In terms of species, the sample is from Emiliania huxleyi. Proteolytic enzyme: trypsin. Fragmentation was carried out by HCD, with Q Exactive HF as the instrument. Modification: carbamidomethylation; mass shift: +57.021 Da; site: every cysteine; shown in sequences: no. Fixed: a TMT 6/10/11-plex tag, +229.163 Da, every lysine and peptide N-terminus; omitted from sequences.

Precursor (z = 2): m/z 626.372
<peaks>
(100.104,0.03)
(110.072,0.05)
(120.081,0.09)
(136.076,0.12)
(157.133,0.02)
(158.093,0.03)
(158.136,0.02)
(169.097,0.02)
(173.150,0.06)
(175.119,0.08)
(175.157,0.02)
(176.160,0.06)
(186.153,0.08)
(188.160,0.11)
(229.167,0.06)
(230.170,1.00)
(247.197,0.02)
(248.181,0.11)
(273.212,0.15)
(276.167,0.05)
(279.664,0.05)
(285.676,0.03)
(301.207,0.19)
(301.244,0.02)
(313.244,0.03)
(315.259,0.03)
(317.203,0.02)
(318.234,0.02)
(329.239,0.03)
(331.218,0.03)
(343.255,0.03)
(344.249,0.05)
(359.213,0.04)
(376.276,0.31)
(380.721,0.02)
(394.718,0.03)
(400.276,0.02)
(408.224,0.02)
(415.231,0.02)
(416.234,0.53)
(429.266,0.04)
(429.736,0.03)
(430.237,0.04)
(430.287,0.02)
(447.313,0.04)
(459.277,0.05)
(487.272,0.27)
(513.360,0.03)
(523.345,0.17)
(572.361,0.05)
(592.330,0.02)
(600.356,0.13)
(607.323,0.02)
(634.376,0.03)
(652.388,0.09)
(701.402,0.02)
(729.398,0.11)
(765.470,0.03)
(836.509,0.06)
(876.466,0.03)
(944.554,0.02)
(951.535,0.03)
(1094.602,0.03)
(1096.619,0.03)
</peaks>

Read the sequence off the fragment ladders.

A neutral mass of 1250.729 Da follows from the precursor at m/z 626.372 with charge 2+.

y-ion ladder, read starting at the C-terminus, from H2O plus a proton (19.018):
y1 376.276: +357.258 = K(+229.16)
y2 523.345: +147.069 = F
y3 652.388: +129.043 = E
y4 765.470: +113.082 = L/I
y5 836.509: +71.039 = A
y6 951.535: +115.026 = D
Whole peptide (MH+) minus the last y ion: 300.20 = A with the terminal +229.16

The b series goes from the N-terminus, and its starting value is a proton (1.007):
b1 301.207: +300.200 = A with the terminal +229.16
b2 416.234: +115.027 = D
b3 487.272: +71.038 = A
b4 600.356: +113.084 = L/I
b5 729.398: +129.042 = E
b6 876.466: +147.068 = F
The last b ion falls 357.26 short of MH+ minus water, which corresponds to K(+229.16)

This spectrum was matched to ADAIEFK, which has a computed mass of 1250.728 Da. Caveat: nothing in these steps tells L from I.

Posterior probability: 99%
Ion assignments:
  120.081 imm(F)
  230.170 tag ion
  273.212 a1
  301.207 b1
  376.276 y1
  416.234 b2
  459.277 a3
  487.272 b3
  523.345 y2
  572.361 a4
  600.356 b4
  634.376 y3-H2O
  652.388 y3
  701.402 a5
  729.398 b5
  765.470 y4
  836.509 y5
  876.466 b6
  951.535 y6